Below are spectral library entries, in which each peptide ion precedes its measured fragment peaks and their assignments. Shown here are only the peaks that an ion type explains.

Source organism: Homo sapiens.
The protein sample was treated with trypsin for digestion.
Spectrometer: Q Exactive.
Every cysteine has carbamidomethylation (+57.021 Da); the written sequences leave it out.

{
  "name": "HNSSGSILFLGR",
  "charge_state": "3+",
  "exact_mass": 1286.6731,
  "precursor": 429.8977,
  "masses": [110.072, 112.087, 120.081, 158.092, 175.119, 215.114, 232.140, 233.165, 252.109, 261.159, 328.199, 339.141, 345.224, 483.196, 492.292, 552.215, 570.226, 605.376, 655.316, 665.298, 683.309, 796.399],
  "heights": [28, 4, 65, 15, 39, 14, 27, 29, 24, 12, 8, 4, 50, 10, 100, 34, 40, 51, 11, 19, 18, 6],
  "label": ["Imm-H", "Imm-R-NH3", "Imm-F", "y1-NH3", "y1", "y2-NH3", "y2", "internal LF-CO", "b2", "internal LF", "y3-NH3", "b3", "y3", "b5", "y4", "b6-H2O", "b6", "y5", "a7", "b7-H2O", "b7", "b8"]
}
Estimated confidence: secure, 99%